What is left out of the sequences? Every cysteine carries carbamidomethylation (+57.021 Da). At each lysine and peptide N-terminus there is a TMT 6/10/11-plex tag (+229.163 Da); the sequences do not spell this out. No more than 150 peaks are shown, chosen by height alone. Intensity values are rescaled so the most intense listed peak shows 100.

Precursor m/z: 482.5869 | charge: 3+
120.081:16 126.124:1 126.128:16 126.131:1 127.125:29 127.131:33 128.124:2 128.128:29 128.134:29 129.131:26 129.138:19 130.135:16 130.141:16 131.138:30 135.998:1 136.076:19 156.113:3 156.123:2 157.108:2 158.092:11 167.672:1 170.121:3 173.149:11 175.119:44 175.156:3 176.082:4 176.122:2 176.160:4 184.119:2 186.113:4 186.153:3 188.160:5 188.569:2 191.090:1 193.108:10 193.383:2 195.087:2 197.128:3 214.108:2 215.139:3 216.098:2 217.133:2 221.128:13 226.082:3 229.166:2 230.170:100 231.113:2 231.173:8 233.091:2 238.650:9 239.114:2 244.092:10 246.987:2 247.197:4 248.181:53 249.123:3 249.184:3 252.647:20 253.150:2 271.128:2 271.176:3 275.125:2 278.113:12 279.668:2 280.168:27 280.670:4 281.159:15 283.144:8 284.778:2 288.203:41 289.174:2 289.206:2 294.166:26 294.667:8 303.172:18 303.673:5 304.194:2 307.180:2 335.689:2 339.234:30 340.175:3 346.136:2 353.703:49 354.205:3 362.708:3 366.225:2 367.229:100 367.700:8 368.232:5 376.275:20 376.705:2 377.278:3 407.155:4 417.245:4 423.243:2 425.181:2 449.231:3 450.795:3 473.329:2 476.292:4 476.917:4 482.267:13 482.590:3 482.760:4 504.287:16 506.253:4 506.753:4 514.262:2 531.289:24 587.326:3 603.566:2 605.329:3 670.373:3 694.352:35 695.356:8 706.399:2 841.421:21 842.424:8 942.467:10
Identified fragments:
120.081 → immonium F
126.124 → reporter
126.128 → reporter
126.131 → reporter
127.125 → reporter
127.131 → reporter
128.124 → reporter
128.128 → reporter
128.134 → reporter
129.131 → reporter
129.138 → reporter
130.135 → reporter
130.141 → reporter
131.138 → reporter
136.076 → immonium Y
157.108 → y1-H2O
158.092 → y1-NH3
175.119 → y1
176.122 → y1 isotope
184.119 → b1++
216.098 → NE-CO internal
221.128 → TF-CO internal
226.082 → NE-H2O internal
230.170 → intact tag
231.113 → TF-H2O internal
231.173 → intact tag isotope
239.114 → HT internal
244.092 → NE internal
249.123 → TF internal
252.647 → b2++
253.150 → b2++ isotope
271.176 → y2-NH3
278.113 → YN internal
288.203 → y2
289.206 → y2 isotope
294.166 → b3-H2O++
294.667 → b3-H2O++ isotope
303.172 → b3++
303.673 → b3++ isotope
339.234 → a1
367.229 → b1
367.700 → b4-H2O++
368.232 → b1 isotope
376.705 → b4++
407.155 → YNE internal
417.245 → y3
425.181 → FYN internal
449.231 → b5-H2O++
476.292 → a2
476.917 → precursor-NH3+++
482.590 → precursor+++
504.287 → b2
506.253 → b6-H2O++
506.753 → b6-H2O++ isotope
514.262 → y4-NH3
531.289 → y4
587.326 → b3-H2O
694.352 → y5
695.356 → y5 isotope
841.421 → y6
842.424 → y6 isotope
942.467 → y7
Assignment: HHTFYNELR
Conf.: 0.99
Modified residues: only the fixed ones | Calculated mass: 1444.7414 Da | Mass error: -1.8 ppm | Backbone bonds with an ion: 8 of 8 | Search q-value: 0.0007 | Observed mass: 1444.739 Da | Termini: one end was not made by the enzyme | Order taken from the database: none

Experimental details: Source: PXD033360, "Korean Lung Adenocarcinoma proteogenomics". The sample was sourced from Homo sapiens. Experimental condition: material: lung tissue; clinical group: never-smoker lung adenocarcinoma without EGFR or ALK alteration; extract: tryptic peptides, high-pH reversed-phase fraction, global proteome; fraction: 19. The enzyme used for digestion was trypsin. For these measurements the instrument was Q Exactive and fragmentation was done by HCD.